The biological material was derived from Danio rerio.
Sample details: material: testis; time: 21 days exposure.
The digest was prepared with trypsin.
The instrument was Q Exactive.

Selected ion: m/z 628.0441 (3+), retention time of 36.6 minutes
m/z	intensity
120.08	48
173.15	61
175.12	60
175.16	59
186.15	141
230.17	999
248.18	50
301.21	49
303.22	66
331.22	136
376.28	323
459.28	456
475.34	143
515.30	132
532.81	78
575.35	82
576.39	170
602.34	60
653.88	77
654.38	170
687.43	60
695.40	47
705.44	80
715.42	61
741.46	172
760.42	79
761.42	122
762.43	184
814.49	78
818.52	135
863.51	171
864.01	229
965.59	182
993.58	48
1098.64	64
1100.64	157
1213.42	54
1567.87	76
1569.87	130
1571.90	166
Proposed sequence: (tmt)-TGGK(tmt)DFLETVK(tmt) (99%)
Modified residues: a TMT 6/10/11-plex tag on the N-terminus, a TMT 6/10/11-plex tag on K4 and a TMT 6/10/11-plex tag on K11
Matched intensity: 53%
Bond coverage: 7 of 10
Species: Danio rerio
Order taken from the database: G2-D5
Assigned peaks: 230.17: intact tag; 459.28: b5++; 376.28: y1; 965.59: y6; 576.39: y3; 475.34: y2; 331.22: b1; 818.52: y5; 705.44: y4; 532.81: b6++; 653.88: b8++; 303.22: a1; 687.43: y4-H2O; 120.08: F immonium; 695.40: b9-H2O++
Apparently also in the isolation window: (tmt)-AVDSLVPIGR [z=2] - 175.12: y1; 515.30: b3; 602.34: b4; 715.42: b5; 741.46: y7; 814.49: b6